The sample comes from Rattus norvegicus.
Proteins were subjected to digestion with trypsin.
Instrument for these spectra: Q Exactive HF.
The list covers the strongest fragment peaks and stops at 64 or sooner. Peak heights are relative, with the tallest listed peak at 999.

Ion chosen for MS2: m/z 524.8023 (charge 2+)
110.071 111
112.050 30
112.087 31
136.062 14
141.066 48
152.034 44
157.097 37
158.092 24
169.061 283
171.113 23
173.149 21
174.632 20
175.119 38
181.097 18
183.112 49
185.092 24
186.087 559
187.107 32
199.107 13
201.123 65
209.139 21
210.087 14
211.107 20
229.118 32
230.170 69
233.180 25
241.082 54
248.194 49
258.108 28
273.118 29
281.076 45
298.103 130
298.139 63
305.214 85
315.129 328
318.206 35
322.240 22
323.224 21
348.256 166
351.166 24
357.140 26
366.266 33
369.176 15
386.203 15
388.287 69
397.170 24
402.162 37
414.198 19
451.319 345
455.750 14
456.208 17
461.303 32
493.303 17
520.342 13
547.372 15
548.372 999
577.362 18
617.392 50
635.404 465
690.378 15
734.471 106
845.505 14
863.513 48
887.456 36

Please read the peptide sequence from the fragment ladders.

Precursor at m/z 524.8023 and 2+, hence neutral mass 1047.590 Da.

Reading from the C-terminal end, the y series starts at water plus a proton (19.018):
y1 451.319: +432.301 = K(+304.21)
y2 548.372: +97.053 = P
y3 635.404: +87.032 = S
y4 734.471: +99.067 = V
y5 863.513: +129.042 = E
Whole peptide (MH+) minus the last y ion: 185.08 = a gap, perhaps A + N, or G + Q

b series, read from the N-terminus, starting from a proton (1.007):
b2 186.087: +185.080 = a gap, perhaps A + N, or G + Q
b3 315.129: +129.042 = E
b4 414.198: +99.069 = V
Difference between MH+ less water and the last b ion: 616.39 = residues left unassigned

That gives <185.080>EVSPK[TMTpro]; these steps do not settle the rest.

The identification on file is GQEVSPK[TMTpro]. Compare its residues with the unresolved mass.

185.080 = GQ (calculated 185.080)
Calculated mass 1047.589 Da; observed 1047.590 Da.

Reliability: 98%
Matched peaks: 451.319 y1 +K[TMTpro]; 548.372 y2 +P; 635.404 y3 +S; 734.471 y4 +V; 863.513 y5 +E; 186.087 b2 +GQ; 315.129 b3 +E; 414.198 b4 +V; 617.392 y3-H2O; 845.505 y5-H2O; 169.061 b2-NH3; 298.103 b3-NH3; 397.170 b4-NH3; 158.092 a2; 386.203 a4; 157.097 internal SP-CO; 185.092 internal SP; 187.107 internal VS; 201.123 internal EV-CO; 211.107 internal EV-H2O; 229.118 internal EV; 258.108 internal QE; 305.214 whole tag